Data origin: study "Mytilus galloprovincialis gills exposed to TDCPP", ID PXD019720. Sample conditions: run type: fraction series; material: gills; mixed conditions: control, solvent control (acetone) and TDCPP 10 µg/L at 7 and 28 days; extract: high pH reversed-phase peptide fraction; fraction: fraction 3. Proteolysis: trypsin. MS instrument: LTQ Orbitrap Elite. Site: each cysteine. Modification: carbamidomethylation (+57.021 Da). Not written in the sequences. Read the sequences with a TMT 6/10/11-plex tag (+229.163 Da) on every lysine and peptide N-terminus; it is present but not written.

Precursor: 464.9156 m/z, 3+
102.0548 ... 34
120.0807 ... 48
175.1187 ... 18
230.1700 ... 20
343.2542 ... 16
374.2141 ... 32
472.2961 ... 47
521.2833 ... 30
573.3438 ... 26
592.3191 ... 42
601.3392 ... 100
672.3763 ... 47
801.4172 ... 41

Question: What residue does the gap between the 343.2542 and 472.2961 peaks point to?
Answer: The spacing of 129.0419 matches glutamate (E), whose residue mass is 129.0426.

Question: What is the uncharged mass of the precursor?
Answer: Mass (neutral) 1391.725 Da, computed as (m/z − 1.00728) × 3.

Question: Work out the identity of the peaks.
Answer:
601.3392,b3
120.0807,imm. F
472.2961,b2
672.3763,b4
592.3191,y5
801.4172,b5
102.0548,imm. E
374.2141,y3
521.2833,y4
573.3438,a3
230.1700,tag ion
175.1187,y1
343.2542,b1

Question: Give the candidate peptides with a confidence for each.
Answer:
1) LEEAEAFAQR (confidence 99%)

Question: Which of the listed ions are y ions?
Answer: y1, y3, y4 and y5.

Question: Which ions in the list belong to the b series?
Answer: b1, b2, b3, b4 and b5.